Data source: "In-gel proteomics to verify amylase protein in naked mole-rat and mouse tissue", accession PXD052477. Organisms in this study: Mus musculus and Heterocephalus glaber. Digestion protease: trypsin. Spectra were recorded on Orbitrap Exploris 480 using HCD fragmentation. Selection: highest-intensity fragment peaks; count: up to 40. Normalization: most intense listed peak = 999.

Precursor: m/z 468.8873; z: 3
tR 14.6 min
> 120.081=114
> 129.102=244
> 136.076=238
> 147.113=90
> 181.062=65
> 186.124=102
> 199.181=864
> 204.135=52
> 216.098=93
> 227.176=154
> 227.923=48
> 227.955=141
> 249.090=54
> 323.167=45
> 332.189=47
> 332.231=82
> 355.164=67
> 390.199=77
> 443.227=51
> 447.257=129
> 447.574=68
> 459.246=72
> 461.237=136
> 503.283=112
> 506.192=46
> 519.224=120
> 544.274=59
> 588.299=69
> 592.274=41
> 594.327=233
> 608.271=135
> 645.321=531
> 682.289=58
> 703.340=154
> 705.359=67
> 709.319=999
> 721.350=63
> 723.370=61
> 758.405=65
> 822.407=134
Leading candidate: M(+15.99)KENYEFDGKK - 0.98
Modifications: oxidation on M1 | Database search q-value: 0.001 | Protein match: long-chain-fatty-acid--CoA ligase (Slc27a2, A0AAX6NRP6) | Organism: Heterocephalus glaber
Fragment assignments: {"147.113": "y1", "332.231": "y3", "447.257": "y4", "594.327": "y5", "723.370": "y6", "519.224": "b4", "682.289": "b5", "129.102": "y1-H2O", "705.359": "y6-H2O", "120.081": "imm F", "136.076": "imm Y"}